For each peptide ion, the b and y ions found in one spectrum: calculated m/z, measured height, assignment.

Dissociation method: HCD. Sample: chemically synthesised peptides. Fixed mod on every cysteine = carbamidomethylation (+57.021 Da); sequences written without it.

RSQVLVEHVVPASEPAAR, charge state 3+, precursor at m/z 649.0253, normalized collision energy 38
175.119 | 0.34 <y(1)>
292.679 | 0.03 <b(5)^2+>
399.709 | 0.03 <y(8)^2+>
414.246 | 0.28 <y(4)>
471.267 | 0.09 <b(4)>
475.264 | 0.77 <b(8)^2+>
524.799 | 0.10 <b(9)^2+>
584.352 | 0.12 <b(5)>
630.321 | 0.10 <y(6)>
683.420 | 0.19 <b(6)>
701.358 | 0.09 <y(7)>
798.410 | 0.94 <y(8)>
812.462 | 1.00 <b(7)>
897.479 | 0.22 <y(9)>
949.521 | 0.12 <b(8)>
996.547 | 0.07 <y(10)>
1048.590 | 0.03 <b(9)>

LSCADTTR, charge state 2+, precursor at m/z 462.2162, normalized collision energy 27
175.119 | 0.08 <y(1)>
201.123 | 0.31 <b(2)>
276.167 | 0.02 <y(2)>
361.154 | 0.04 <b(3)>
362.158 | 0.57 <y(6)^2+>
377.214 | 0.15 <y(3)>
405.674 | 0.18 <y(7)^2+>
492.241 | 0.30 <y(4)>
563.278 | 0.64 <y(5)>
723.309 | 1.00 <y(6)>
810.341 | 0.90 <y(7)>

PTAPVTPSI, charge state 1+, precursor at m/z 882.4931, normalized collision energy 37
132.102 | 0.02 <y(1)>
199.108 | 0.41 <b(2)>
219.134 | 0.28 <y(2)>
270.145 | 0.49 <b(3)>
316.187 | 1.00 <y(3)>
367.198 | 0.25 <b(4)>
417.234 | 0.35 <y(4)>
466.266 | 0.14 <b(5)>
567.314 | 0.04 <b(6)>
613.356 | 0.07 <y(6)>

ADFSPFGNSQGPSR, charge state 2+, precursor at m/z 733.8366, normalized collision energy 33
175.119 | 0.04 <y(1)>
187.071 | 0.11 <b(2)>
262.151 | 0.01 <y(2)>
334.140 | 0.18 <b(3)>
359.204 | 0.07 <y(3)>
373.183 | 0.01 <y(7)^2+>
416.225 | 0.19 <y(4)>
421.172 | 0.10 <b(4)>
475.228 | 0.04 <y(9)^2+>
518.225 | 0.02 <b(5)>
523.754 | 0.69 <y(10)^2+>
544.284 | 0.07 <y(5)>
567.270 | 0.13 <y(11)^2+>
631.316 | 0.15 <y(6)>
640.805 | 0.01 <y(12)^2+>
665.293 | 0.01 <b(6)>
722.314 | 0.01 <b(7)>
745.359 | 0.10 <y(7)>
802.380 | 0.45 <y(8)>
836.357 | 0.01 <b(8)>
923.389 | 0.01 <b(9)>
949.449 | 0.28 <y(9)>
1046.501 | 1.00 <y(10)>
1133.533 | 0.15 <y(11)>
1280.602 | 0.02 <y(12)>
1395.629 | 0.01 <y(13)>

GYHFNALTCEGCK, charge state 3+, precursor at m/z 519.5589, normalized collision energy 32
147.113 | 0.25 <y(1)>
307.143 | 0.15 <y(2)>
327.123 | 0.14 <y(5)^2+>
345.653 | 0.09 <b(6)^2+>
358.151 | 0.18 <b(3)>
364.165 | 0.44 <y(3)>
377.647 | 0.11 <y(6)^2+>
452.719 | 0.07 <b(8)^2+>
493.208 | 0.42 <y(4)>
505.219 | 0.11 <b(4)>
619.262 | 0.16 <b(5)>
653.238 | 0.63 <y(5)>
690.299 | 0.93 <b(6)>
754.286 | 1.00 <y(6)>
867.370 | 0.04 <y(7)>

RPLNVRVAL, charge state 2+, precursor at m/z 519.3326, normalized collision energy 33
132.102 | 0.20 <y(1)>
203.139 | 0.26 <y(2)>
254.161 | 0.04 <b(2)>
290.682 | 0.03 <b(5)^2+>
302.207 | 0.02 <y(3)>
367.245 | 0.07 <b(3)>
368.732 | 0.58 <b(6)^2+>
418.267 | 0.11 <b(7)^2+>
441.282 | 0.31 <y(8)^2+>
453.785 | 0.34 <b(8)^2+>
458.309 | 0.05 <y(4)>
481.288 | 0.28 <b(4)>
557.377 | 0.07 <y(5)>
580.357 | 0.16 <b(5)>
671.420 | 0.19 <y(6)>
784.504 | 0.15 <y(7)>
881.557 | 1.00 <y(8)>